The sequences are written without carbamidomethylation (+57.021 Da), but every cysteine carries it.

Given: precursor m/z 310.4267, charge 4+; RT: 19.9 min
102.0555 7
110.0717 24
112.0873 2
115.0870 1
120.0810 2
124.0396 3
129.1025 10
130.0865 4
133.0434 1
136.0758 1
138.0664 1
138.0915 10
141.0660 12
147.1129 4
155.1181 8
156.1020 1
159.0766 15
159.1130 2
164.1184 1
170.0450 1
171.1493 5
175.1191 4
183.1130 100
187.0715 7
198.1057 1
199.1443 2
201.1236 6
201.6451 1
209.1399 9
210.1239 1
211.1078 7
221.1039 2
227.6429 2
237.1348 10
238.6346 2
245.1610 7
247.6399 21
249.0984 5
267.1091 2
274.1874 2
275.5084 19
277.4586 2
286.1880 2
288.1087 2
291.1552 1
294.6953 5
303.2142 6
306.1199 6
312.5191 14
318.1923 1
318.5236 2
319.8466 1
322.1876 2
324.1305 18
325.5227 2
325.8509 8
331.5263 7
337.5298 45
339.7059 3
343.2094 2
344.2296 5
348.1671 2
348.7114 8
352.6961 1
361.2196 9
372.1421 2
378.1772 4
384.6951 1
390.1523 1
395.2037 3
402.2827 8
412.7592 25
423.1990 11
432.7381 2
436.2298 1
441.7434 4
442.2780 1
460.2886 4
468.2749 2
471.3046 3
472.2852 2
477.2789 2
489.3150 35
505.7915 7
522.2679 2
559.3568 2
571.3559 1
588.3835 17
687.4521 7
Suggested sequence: EVGEHVVSVRK (prob. 0.99)
Precursor error: -0.2 ppm | From protein: Filamin-C (FLNC, Q14315) | Protein positions: 2009-2019
Peaks accounted for: 102.0555 a1 | 110.0717 immonium H | 112.0873 immonium R-NH3 | 129.1025 y1-H2O | 130.0865 y1-NH3 | 147.1129 y1 | 159.0766 int GE-CO | 171.1493 int VV-CO | 187.0715 int GE | 199.1443 int VV | 201.1236 a2 | 201.6451 y3²⁺ | 209.1399 int HV-CO | 211.1078 b2-H2O | 237.1348 int HV | 245.1610 y4²⁺ | 249.0984 int EH-H2O | 267.1091 int EH | 275.5084 y7³⁺ | 286.1880 y2-NH3 | 294.6953 y5²⁺ | 303.2142 y2 | 306.1199 int GEH-H2O | 318.5236 y8³⁺ | 324.1305 int GEH | 337.5298 y9³⁺ | 343.2094 int SVR | 344.2296 y6²⁺ | 402.2827 y3 | 412.7592 y7²⁺ | 423.1990 int VGEH | 442.2780 int VSVR | 468.2749 y8-H2O²⁺ | 471.3046 y4-H2O | 472.2852 y4-NH3 | 477.2789 y8²⁺ | 489.3150 y4 | 505.7915 y9²⁺ | 571.3559 y5-NH3 | 588.3835 y5 | 687.4521 y6

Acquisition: Taxonomy: Homo sapiens. Recorded for this sample: strain: K562; material: cytoplasmic fraction; extract: total protein; method: nanoLC-MS/MS Q Exactive Plus, data-dependent. Enzyme used for proteolysis: trypsin. The fragmentation method was HCD.